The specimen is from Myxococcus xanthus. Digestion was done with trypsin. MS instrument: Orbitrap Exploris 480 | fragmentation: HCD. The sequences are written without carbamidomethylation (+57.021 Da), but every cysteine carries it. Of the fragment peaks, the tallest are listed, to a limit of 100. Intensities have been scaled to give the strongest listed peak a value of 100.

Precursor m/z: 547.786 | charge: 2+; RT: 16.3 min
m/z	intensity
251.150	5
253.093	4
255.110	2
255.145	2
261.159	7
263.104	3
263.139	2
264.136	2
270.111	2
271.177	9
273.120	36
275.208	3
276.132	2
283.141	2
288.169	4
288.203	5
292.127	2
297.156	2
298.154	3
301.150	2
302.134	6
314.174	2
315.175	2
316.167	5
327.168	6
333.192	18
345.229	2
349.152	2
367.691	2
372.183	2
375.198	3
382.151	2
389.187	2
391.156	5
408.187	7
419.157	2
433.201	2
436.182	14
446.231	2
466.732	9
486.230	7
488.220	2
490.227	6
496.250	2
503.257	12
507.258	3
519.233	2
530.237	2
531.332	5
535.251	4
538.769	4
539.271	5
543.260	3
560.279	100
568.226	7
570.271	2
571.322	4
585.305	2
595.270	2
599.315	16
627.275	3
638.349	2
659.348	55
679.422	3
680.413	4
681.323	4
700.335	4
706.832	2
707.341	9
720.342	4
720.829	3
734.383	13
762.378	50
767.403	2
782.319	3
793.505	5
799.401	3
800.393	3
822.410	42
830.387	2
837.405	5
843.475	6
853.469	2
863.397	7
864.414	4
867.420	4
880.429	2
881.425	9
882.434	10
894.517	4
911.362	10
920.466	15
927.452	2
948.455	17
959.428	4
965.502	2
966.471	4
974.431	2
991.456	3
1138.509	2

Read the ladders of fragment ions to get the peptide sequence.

Precursor m/z 547.786 at 2+ works out to 1093.557 Da neutral mass.

y ladder (C-terminus first), start = water + proton (19.018):
y2 333.192: +314.174 = a gap (could be K + W, in either order)
y3 496.250: +163.058 = Y
y 867.420: +371.170 = a gap, not read here
From the end of the y ladder to the whole peptide (MH+): 227.14 = a gap (could be A + R, or K + V, or L/I + N, or Q + V, in either order)

b series, reading in from the N-terminus, initial value a proton (1.007):
b 486.230: +485.223 = a gap, not read here
b 599.315: +113.085 = L/I
b 762.378: +163.063 = Y
b 948.455: +186.077 = W
Beyond the last b ion, up to the whole peptide (MH+, less water): 128.10 = K

b 486.230 plus y 867.420 differs from the neutral mass plus two protons by 258.08 = a gap consistent with E + E

Together the steps give [227.14][258.08]LYWK, with each open stretch written as its mass. I and L are not distinguished.

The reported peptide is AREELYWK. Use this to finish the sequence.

The gap of 227.14 is AR, calculated 227.138.
The gap of 258.08 is EE, calculated 258.085.
Peptide mass: 1093.556 Da (calculated).

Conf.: 0.95
What each peak is: 316.17 = y2-NH3; 333.19 = y2; 486.23 = b4; 496.25 = y3; 503.26 = y7-H2O++; 539.27 = precursor-NH3++; 571.32 = a5; 599.32 = b5; 734.38 = a6; 762.38 = b6; 867.42 = y6; 920.47 = a7; 948.46 = b7